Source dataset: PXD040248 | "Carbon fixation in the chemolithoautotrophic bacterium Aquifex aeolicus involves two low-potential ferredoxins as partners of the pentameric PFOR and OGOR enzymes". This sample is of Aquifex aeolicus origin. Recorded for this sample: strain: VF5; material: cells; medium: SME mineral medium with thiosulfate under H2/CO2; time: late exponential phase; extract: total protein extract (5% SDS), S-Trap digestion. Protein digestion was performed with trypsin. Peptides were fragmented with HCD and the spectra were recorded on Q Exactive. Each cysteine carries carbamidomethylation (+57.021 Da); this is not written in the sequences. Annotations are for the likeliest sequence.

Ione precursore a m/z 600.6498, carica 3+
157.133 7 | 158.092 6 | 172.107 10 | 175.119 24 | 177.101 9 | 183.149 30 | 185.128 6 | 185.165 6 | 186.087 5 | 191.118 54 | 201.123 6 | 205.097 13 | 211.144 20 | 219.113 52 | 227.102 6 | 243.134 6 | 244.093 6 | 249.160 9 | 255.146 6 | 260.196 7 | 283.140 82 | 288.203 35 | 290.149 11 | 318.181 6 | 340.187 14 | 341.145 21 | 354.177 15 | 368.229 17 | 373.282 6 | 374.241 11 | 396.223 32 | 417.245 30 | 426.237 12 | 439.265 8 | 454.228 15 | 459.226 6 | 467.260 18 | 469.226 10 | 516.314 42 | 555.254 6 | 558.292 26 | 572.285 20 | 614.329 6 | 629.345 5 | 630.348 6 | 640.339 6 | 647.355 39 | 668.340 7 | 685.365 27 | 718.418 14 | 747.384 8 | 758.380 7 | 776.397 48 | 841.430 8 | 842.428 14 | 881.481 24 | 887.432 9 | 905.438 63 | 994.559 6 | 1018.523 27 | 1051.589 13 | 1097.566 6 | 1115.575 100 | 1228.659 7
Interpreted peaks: y1 +R at 175.12 | y2 +L at 288.20 | y3 +E at 417.25 | y4 +V at 516.31 | y5 +M at 647.36 | y6 +E at 776.40 | y7 +E at 905.44 | y8 +L at 1018.52 | y9 +P at 1115.58 | y9(2+) at 558.29 | y10 +I at 1228.66 | b2 +AF at 219.11 | b3 +A at 290.15 | b6 +PGQ at 572.29 | b7 +I at 685.37 | y1-NH3 at 158.09 | y5-H2O at 629.35 | y6-H2O at 758.38 | y7-H2O at 887.43 | y9-H2O at 1097.57 | y13-NH3(2+) at 747.38 | b6-NH3 at 555.25 | b7-NH3 at 668.34 | a2 at 191.12 | internal IP-CO at 183.15 | internal GQ at 186.09 | internal IP at 211.14 | internal LE at 243.13 | internal PGQ at 283.14 | internal PLE at 340.19 | internal APGQ at 354.18 | internal PGQI at 396.22 | internal PLEE at 469.23
Call: AFAPGQIPLEEMVELR (firm, 99%)
Modifications: none | Theoretical neutral mass: 1798.9288 Da | Share of listed intensity explained: 74% | Protein match: 3-dehydroquinate dehydratase (aroD, O66440) | Position in protein: 198-213 | Taxon: Aquifex aeolicus | Neutral mass: 1798.928 Da